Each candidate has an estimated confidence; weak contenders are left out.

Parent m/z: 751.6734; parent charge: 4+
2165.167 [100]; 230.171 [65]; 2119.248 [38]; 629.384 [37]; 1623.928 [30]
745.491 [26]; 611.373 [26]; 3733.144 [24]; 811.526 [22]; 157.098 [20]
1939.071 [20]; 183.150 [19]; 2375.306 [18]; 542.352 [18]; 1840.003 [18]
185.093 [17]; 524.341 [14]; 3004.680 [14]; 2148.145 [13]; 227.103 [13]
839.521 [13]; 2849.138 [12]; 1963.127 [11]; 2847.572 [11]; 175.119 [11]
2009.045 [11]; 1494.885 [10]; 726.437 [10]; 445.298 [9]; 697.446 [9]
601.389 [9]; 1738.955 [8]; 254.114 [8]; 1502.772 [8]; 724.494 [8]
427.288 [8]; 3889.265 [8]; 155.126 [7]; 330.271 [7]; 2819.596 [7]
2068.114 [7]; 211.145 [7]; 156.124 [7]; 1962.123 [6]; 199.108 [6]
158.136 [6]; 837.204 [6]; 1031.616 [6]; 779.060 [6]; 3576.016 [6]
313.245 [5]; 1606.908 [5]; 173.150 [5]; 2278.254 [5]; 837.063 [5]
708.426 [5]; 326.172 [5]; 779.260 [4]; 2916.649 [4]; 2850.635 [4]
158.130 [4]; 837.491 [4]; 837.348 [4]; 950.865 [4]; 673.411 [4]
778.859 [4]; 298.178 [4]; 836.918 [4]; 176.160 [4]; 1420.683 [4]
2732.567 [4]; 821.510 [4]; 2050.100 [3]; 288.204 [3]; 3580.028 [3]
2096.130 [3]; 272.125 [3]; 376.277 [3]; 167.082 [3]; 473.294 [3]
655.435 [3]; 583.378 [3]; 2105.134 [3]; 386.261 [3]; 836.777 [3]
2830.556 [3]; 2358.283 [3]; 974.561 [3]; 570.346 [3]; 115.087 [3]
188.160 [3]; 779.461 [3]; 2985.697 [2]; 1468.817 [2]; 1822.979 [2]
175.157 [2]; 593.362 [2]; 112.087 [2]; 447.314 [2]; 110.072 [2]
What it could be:
* SPSK[TMT6plex]PLPEVTDEYK[TMT6plex]NDVK[TMT6plex]NR | 99%
Formula: C124[13C]12H222N31[15N]3O41
Bonds covered: 16 of 19
Protein: Lupus La protein (SSB, P05455)
Location: 92-111
Peak annotations: 112.087 R-NH3 immonium, 157.098 a2+, 167.082 b2-H2O+, 175.119 y1+, 183.150 internal PL-CO, 185.093 b2+, 199.108 internal PE-CO, 211.145 internal PL, 227.103 internal PE, 230.171 cleaved tag, 254.114 b3-H2O+, 272.125 b3+, 326.172 internal PEV, 427.288 internal SK[TMT6plex]-H2O, 445.298 internal SK[TMT6plex], 524.341 internal PSK[TMT6plex]-H2O, 542.352 internal PSK[TMT6plex], 601.389 a4+, 611.373 b4-H2O+, 629.384 b4+, 655.435 internal SK[TMT6plex]PL, 708.426 b5-H2O+, 726.437 b5+, 745.491 y4+, 811.526 a6+, 821.510 b6-H2O+, 839.521 b6+, 974.561 y6+, 1494.885 y8+, 1606.908 y9-NH3+, 1623.928 y9+, 1738.955 y10+, 1822.979 y11-NH3+, 1840.003 y11+, 1939.071 y12+, 2050.100 y13-H2O+, 2068.114 y13+, 2148.145 y14-NH3+, 2165.167 y14+, 2278.254 y15+, 2358.283 b17+, 2375.306 y16+, 2732.567 y17+, 2819.596 y18+, 2916.649 y19+

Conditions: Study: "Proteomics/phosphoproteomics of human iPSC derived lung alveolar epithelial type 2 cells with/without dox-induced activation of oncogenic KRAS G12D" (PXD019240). The sample was sourced from Homo sapiens. Conditions of this sample: strain: iPSC line with NKX2-1 GFP and SFTPC tdTomato reporters; material: iPSC-derived alveolar epithelial type 2 cells; genotype: doxycycline-inducible KRAS G12D in AAVS1; extract: whole proteome; tmt mix: doxycycline vs vehicle. Proteolysis was carried out with trypsin. Run on Q Exactive HF-X. These are deconvoluted peaks, so an ion of higher charge, the precursor included, can appear at its 1+ m/z.